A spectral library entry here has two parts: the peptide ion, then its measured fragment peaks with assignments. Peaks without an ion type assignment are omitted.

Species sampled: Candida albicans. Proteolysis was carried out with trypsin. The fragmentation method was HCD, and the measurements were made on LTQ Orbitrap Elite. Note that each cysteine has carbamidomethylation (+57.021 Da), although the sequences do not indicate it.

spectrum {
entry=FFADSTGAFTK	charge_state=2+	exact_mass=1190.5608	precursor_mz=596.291
m/z, relative abundance (%), label
120.082, 100, imm F
267.151, 33, a2
897.436, 16, y9
295.146, 8, b2
826.400, 6, y8
395.232, 6, y3
711.370, 6, y7
147.114, 6, y1
129.103, 5, y1-H2O
248.162, 4, y2
523.290, 4, y5
624.339, 3, y6
1044.507, 3, y10
191.119, 2, internal FA-CO
130.087, 2, y1-NH3
466.269, 2, y4
219.114, 2, internal FA
230.151, 2, y2-H2O
879.420, 1, y9-H2O
249.125, 1, internal FT
221.130, 1, internal FT-CO
187.073, 1, internal AD
334.143, 1, internal FAD
808.392, 1, y8-H2O
}
Confidence: 99%

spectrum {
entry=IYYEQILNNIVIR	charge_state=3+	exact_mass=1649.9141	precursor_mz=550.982
m/z, relative abundance (%), label
136.077, 100, imm Y
175.120, 50, y1
387.274, 33, y3
728.445, 32, y6
249.162, 22, a2
101.072, 16, imm Q
841.536, 15, y7
277.156, 15, b2
421.173, 14, internal YEQ
614.403, 13, y5
500.359, 11, y4
158.093, 9, y1-NH3
102.056, 9, imm E
288.205, 9, y2
711.417, 7, y6-NH3
342.180, 7, internal LNN
271.178, 7, y2-NH3
440.220, 6, b3
697.318, 6, b5
569.267, 6, b4
}
Confidence: 99%

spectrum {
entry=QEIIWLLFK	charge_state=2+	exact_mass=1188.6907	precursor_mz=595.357
m/z, relative abundance (%), label
120.082, 100, imm F
129.103, 28, y1-H2O
147.114, 26, y1
294.183, 21, y2
706.431, 13, y5
130.087, 12, y1-NH3
101.072, 12, a1
102.056, 10, imm E
300.173, 10, internal IW
407.269, 9, y3
240.099, 9, b2-H2O
199.182, 9, internal II-CO
261.159, 9, internal LF
413.259, 9, internal IIW
159.092, 8, imm W
233.166, 7, internal LF-CO
258.110, 7, b2
227.177, 6, internal II
652.349, 6, b5-H2O
765.438, 6, b6-H2O
353.183, 6, b3-H2O
819.522, 5, y6
466.270, 5, b4-H2O
230.115, 4, a2
586.347, 4, parent-H2O^2
}
Confidence: 99%